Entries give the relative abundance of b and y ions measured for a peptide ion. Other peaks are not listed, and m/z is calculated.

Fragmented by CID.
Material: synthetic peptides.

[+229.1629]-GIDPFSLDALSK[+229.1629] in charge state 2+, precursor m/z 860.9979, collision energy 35
287.192/4 <b1>,
376.276/3 <y1>,
400.276/6 <b2>,
463.308/6 <y2>,
515.303/81 <b3>,
576.392/3 <y3>,
647.429/27 <y4>,
759.424/2 <b5>,
762.456/4 <y5>,
846.456/2 <b6>,
875.540/2 <y6>,
959.540/2 <b7>,
962.572/4 <y7>,
1074.567/21 <b8>,
1109.640/1 <y8>,
1145.604/3 <b9>,
1206.693/100 <y9>,
1258.688/5 <b10>,
1321.720/5 <y10>,
1345.720/2 <b11>

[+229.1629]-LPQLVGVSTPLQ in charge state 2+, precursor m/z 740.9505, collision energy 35
343.254/51 <b1>,
357.213/28 <y3>,
458.261/6 <y4>,
545.293/16 <y5>,
568.366/3 <b3>,
644.361/2 <y6>,
681.450/7 <b4>,
701.383/15 <y7>,
780.518/41 <b5>,
800.451/3 <y8>,
837.540/7 <b6>,
913.535/2 <y9>,
936.608/85 <b7>,
1023.640/17 <b8>,
1124.688/100 <b9>,
1138.647/4 <y11>,
1334.824/2 <b11>

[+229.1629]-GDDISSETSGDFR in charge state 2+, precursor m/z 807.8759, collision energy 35
287.192/2 <b1>,
322.187/62 <y2>,
402.219/13 <b2>,
517.246/41 <b3>,
581.268/1 <y5>,
630.330/7 <b4>,
664.784/2 <y12++>,
682.315/11 <y6>,
717.362/6 <b5>,
898.390/2 <y8>,
933.436/14 <b7>,
985.422/7 <y9>,
1034.484/5 <b8>,
1098.506/35 <y10>,
1121.516/2 <b9>,
1178.537/3 <b10>,
1213.533/10 <y11>,
1293.564/100 <b11>,
1440.633/6 <b12>

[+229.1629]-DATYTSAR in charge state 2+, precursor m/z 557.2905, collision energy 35
175.119/38 <y1>,
246.156/17 <y2>,
333.188/12 <y3>,
345.197/88 <b1>,
385.196/17 <y7++>,
416.234/38 <b2>,
434.236/21 <y4>,
517.282/88 <b3>,
597.299/29 <y5>,
680.345/62 <b4>,
698.347/46 <y6>,
769.384/100 <y7>,
781.393/79 <b5>,
868.425/54 <b6>,
939.462/58 <b7>

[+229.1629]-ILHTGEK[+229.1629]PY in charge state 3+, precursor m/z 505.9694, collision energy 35
279.134/36 <y2>,
297.202/7 <b3++>,
343.254/2 <b1>,
347.726/10 <b4++>,
376.237/3 <b5++>,
440.758/16 <b6++>,
456.338/8 <b2>,
462.255/10 <y6++>,
593.397/16 <b3>,
619.387/100 <b7++>,
636.392/6 <y3>,
765.434/3 <y4>,
822.456/8 <y5>,
880.509/1 <b6>,
923.504/2 <y6>

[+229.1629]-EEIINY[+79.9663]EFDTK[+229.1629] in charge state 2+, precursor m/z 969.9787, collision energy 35
359.213/16 <b1>,
376.276/15 <y1>,
477.323/100 <y2>,
488.255/59 <b2>,
592.350/11 <y3>,
601.339/53 <b3>,
714.424/42 <b4>,
739.419/20 <y4>,
828.466/21 <b5>,
868.461/14 <y5>,
1071.496/12 <b6>,
1111.491/13 <y6>,
1200.539/16 <b7>,
1225.534/37 <y7>,
1338.618/40 <y8>,
1347.607/10 <b8>,
1451.702/19 <y9>,
1462.634/79 <b9>,
1563.682/8 <b10>,
1580.745/3 <y10>

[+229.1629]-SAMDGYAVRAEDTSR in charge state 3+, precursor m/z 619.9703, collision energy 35
317.202/1 <b1>,
363.199/29 <y3>,
388.239/2 <b2>,
478.226/5 <y4>,
519.280/2 <b3>,
590.803/7 <b9++>,
607.268/2 <y5>,
612.802/23 <y11++>,
634.307/29 <b4>,
678.305/6 <y6>,
691.328/14 <b5>,
735.836/1 <y13++>,
748.356/100 <b12++>,
771.354/3 <y14++>,
798.880/5 <b13++>,
834.406/1 <y7>,
842.396/9 <b14++>,
854.392/4 <b6>,
925.429/4 <b7>,
1024.497/1 <b8>

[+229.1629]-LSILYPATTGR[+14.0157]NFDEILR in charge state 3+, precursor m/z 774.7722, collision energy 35
343.254/5 <b1>,
401.287/7 <y3>,
430.286/6 <b2>,
530.330/45 <y4>,
543.370/9 <b3>,
645.357/2 <y5>,
656.454/18 <b4>,
708.924/3 <b11++>,
752.399/7 <y13++>,
765.946/1 <b12++>,
792.425/3 <y6>,
819.518/23 <b5>,
833.931/8 <y14++>,
839.480/1 <b13++>,
890.473/13 <y15++>,
896.993/100 <b14++>,
906.468/7 <y7>,
947.015/10 <y16++>,
961.515/36 <b15++>,
987.608/3 <b7>,
990.531/36 <y17++>,
1018.057/21 <b16++>,
1074.599/23 <b17++>,
1088.655/1 <b8>

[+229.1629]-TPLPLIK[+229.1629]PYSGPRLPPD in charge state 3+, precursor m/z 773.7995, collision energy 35
231.098/4 <y2>,
328.150/10 <y3>,
331.218/22 <b1>,
376.208/1 <y7++>,
541.355/13 <b3>,
549.783/1 <y10++>,
597.336/5 <y5>,
611.420/46 <b7++>,
638.407/2 <b4>,
659.947/19 <b8++>,
694.388/5 <y6>,
728.411/22 <y11++>,
741.478/15 <b9++>,
751.410/26 <y7>,
784.954/13 <y12++>,
813.505/7 <b11++>,
838.442/8 <y8>,
841.496/3 <y13++>,
862.032/3 <b12++>,
864.576/9 <b6>,
890.022/64 <y14++>,
940.082/10 <b13++>,
946.564/7 <y15++>,
995.090/100 <y16++>,
996.624/33 <b14++>,
1001.505/6 <y9>,
1045.151/11 <b15++>,
1098.558/55 <y10>,
1221.833/2 <b7>,
1455.816/5 <y11>,
1568.900/1 <y12>,
1779.037/2 <y14>

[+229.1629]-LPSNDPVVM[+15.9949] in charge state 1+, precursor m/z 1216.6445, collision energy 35
343.254/2 <b1>,
461.243/3 <y4>,
527.339/1 <b3>,
641.382/4 <b4>,
756.409/100 <b5>,
874.398/21 <y8>,
952.530/13 <b7>,
1051.599/43 <b8>

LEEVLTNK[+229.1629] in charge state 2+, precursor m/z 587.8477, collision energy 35
243.134/18 <b2>,
352.729/4 <y4++>,
372.177/30 <b3>,
376.276/76 <y1>,
402.263/4 <y5++>,
466.784/20 <y6++>,
471.245/60 <b4>,
490.319/100 <y2>,
531.306/11 <y7++>,
591.366/11 <y3>,
685.377/44 <b6>,
704.450/87 <y4>,
799.420/13 <b7>,
803.519/42 <y5>,
932.561/11 <y6>